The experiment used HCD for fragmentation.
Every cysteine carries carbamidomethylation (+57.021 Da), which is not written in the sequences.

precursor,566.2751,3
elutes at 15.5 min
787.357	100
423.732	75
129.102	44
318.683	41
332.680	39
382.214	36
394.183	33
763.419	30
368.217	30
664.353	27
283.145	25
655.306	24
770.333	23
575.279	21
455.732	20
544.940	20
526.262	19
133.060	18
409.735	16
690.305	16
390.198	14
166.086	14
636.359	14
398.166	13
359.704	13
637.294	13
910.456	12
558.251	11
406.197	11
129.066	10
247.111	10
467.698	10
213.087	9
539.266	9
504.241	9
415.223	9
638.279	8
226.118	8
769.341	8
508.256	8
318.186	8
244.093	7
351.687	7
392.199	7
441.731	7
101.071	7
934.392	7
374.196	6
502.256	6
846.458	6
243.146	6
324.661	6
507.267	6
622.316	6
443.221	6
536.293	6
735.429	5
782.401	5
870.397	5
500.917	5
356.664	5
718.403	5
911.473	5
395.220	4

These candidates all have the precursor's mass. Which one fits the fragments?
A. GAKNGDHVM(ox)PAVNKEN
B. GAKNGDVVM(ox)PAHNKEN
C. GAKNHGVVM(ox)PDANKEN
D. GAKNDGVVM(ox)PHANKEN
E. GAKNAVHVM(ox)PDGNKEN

Option C. Matches among the b and y ions: 4 for A, 4 for B, 17 for C, 5 for D and 4 for E.

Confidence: high, 99%
Ions assigned:
| m/z | ion |
|---|---|
| 101.071 | a2 |
| 129.066 | b2 |
| 133.060 | y1 |
| 213.087 | int PD |
| 243.146 | int KN |
| 244.093 | y2-18 |
| 247.111 | int VM(ox) |
| 283.145 | b6(2+) |
| 332.680 | b7(2+) |
| 382.214 | b8(2+) |
| 390.198 | y3 |
| 394.183 | y7(2+) |
| 398.166 | int PDAN |
| 443.221 | int ANKE |
| 455.732 | b9(2+) |
| 467.698 | y8(2+) |
| 504.241 | y4 |
| 526.262 | int PDANK |
| 544.940 | parent-64(3+) |
| 558.251 | y5-17 |
| 575.279 | y5 |
| 636.359 | a7 |
| 655.306 | int PDANKE |
| 664.353 | b7 |
| 690.305 | y6 |
| 735.429 | a8 |
| 763.419 | b8 |
| 769.341 | y7-18 |
| 770.333 | y7-17 |
| 787.357 | y7 |
| 846.458 | b9-64 |
| 870.397 | y8-64 |
| 910.456 | b9 |
| 934.392 | y8 |